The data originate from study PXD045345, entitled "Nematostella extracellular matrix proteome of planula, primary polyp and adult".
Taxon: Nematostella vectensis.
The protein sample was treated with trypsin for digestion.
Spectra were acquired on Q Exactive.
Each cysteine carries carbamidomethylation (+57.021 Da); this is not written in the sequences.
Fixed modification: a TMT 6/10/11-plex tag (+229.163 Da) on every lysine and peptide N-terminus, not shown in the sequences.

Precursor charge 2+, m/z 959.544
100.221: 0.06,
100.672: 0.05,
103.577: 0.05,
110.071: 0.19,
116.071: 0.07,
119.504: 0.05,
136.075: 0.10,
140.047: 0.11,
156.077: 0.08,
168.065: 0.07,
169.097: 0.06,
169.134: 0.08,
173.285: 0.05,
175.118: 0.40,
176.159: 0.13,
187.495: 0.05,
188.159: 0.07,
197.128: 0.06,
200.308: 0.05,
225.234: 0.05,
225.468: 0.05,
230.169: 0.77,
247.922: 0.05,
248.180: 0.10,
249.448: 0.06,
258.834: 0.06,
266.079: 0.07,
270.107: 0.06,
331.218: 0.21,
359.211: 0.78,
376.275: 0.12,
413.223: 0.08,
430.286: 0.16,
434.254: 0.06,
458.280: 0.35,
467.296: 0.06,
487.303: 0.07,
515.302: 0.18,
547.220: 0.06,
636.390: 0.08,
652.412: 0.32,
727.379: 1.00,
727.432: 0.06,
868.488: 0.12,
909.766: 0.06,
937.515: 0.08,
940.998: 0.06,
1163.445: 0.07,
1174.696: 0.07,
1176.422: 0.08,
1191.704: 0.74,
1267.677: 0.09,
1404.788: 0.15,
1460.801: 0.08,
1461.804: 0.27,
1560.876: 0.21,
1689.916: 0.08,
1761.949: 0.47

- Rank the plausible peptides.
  {"EVGPDPLISEPAPVIR": "secure"}

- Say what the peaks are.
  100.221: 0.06 [n/a],
100.672: 0.05 [n/a],
103.577: 0.05 [n/a],
110.071: 0.19 [n/a],
116.071: 0.07 [n/a],
119.504: 0.05 [n/a],
136.075: 0.10 [n/a],
140.047: 0.11 [n/a],
156.077: 0.08 [n/a],
168.065: 0.07 [n/a],
169.097: 0.06 [PA internal],
169.134: 0.08 [PV-CO internal],
173.285: 0.05 [n/a],
175.118: 0.40 [y1+],
176.159: 0.13 [n/a],
187.495: 0.05 [n/a],
188.159: 0.07 [n/a],
197.128: 0.06 [PV internal],
200.308: 0.05 [n/a],
225.234: 0.05 [n/a],
225.468: 0.05 [n/a],
230.169: 0.77 [tag ion],
247.922: 0.05 [n/a],
248.180: 0.10 [n/a],
249.448: 0.06 [n/a],
258.834: 0.06 [n/a],
266.079: 0.07 [n/a],
270.107: 0.06 [GPD internal],
331.218: 0.21 [a1+],
359.211: 0.78 [b1+],
376.275: 0.12 [n/a],
413.223: 0.08 [n/a],
430.286: 0.16 [a2+],
434.254: 0.06 [n/a],
458.280: 0.35 [b2+],
467.296: 0.06 [y4-NH3+],
487.303: 0.07 [a3+],
515.302: 0.18 [b3+],
547.220: 0.06 [n/a],
636.390: 0.08 [n/a],
652.412: 0.32 [y6+],
727.379: 1.00 [b5+],
727.432: 0.06 [n/a],
868.488: 0.12 [y8+],
909.766: 0.06 [n/a],
937.515: 0.08 [b7+],
940.998: 0.06 [n/a],
1163.445: 0.07 [n/a],
1174.696: 0.07 [n/a],
1176.422: 0.08 [n/a],
1191.704: 0.74 [y11+],
1267.677: 0.09 [n/a],
1404.788: 0.15 [n/a],
1460.801: 0.08 [y14+],
1461.804: 0.27 [n/a],
1560.876: 0.21 [n/a],
1689.916: 0.08 [n/a],
1761.949: 0.47 [n/a]

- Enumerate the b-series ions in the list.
  b1, b2, b3, b5 and b7.